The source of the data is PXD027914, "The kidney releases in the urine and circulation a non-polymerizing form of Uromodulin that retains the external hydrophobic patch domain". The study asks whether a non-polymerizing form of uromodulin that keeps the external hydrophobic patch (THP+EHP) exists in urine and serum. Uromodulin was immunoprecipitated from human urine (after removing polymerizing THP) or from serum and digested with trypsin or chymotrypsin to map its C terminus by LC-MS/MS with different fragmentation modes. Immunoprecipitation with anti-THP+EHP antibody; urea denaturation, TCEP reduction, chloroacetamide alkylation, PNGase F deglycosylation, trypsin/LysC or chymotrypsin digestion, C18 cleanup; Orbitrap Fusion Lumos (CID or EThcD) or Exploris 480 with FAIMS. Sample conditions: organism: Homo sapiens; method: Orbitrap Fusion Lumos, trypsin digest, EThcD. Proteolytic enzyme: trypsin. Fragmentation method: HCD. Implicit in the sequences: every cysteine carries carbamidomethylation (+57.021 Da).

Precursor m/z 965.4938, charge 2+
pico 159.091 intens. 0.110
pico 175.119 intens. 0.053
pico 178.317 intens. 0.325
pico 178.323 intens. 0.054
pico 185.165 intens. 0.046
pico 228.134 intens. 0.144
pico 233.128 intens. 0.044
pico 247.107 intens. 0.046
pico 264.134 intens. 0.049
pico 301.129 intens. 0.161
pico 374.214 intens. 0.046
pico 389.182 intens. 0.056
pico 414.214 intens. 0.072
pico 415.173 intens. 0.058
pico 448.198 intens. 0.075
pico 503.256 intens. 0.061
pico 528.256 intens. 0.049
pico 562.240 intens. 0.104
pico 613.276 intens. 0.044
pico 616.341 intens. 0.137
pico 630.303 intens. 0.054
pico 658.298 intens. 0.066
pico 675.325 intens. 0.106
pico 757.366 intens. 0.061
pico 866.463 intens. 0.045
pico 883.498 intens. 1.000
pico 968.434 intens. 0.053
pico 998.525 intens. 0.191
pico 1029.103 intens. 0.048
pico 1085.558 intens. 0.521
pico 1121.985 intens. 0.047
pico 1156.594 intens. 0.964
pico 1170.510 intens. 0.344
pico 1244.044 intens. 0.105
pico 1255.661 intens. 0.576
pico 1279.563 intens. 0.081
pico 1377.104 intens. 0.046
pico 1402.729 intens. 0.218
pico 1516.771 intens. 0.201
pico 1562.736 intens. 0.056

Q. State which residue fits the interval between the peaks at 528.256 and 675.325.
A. A difference of 147.069 is observed; it matches phenylalanine (F), residue mass 147.068.

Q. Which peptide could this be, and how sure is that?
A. INWNFVASDPAVIEQAR (99%)

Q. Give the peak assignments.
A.
175.12 y1
374.21 y3
503.26 y4
616.34 y5
883.50 y8
998.53 y9
1085.56 y10
1156.59 y11
1255.66 y12
1402.73 y13
1516.77 y14
228.13 b2
414.21 b3
528.26 b4
675.33 b5
658.30 b5-17
757.37 b6-17
301.13 internal NW
415.17 internal NWN
448.20 internal WNF
562.24 internal NWNF
159.09 W immonium

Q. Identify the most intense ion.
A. The peak at m/z 883.498 is y8: the last 8 residues (PAVIEQAR), charge 1+.

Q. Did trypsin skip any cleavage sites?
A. The peptide contains none.